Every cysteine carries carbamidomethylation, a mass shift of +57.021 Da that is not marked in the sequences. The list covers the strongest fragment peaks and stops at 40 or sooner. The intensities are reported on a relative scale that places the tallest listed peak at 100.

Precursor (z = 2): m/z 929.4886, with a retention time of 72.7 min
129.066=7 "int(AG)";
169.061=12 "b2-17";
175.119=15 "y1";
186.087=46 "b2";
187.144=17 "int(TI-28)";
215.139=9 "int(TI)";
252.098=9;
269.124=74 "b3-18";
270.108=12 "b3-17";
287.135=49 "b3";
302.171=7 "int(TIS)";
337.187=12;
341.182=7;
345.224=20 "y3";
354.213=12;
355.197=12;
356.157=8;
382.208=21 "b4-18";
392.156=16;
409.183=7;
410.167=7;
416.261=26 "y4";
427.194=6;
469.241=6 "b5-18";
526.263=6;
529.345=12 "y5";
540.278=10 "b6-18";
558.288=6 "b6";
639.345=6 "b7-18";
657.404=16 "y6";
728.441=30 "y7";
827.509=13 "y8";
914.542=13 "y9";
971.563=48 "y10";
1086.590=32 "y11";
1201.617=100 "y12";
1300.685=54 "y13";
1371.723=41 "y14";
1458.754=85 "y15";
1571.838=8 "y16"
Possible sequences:
* GQTISAVDDGSVAQIAGLR	99%
Calculated mass: 1856.9592 Da | Mass error: +1.9 ppm | Intensity explained: 89%

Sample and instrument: Peptides were generated by digestion with trypsin. Acquisition was done on Q Exactive.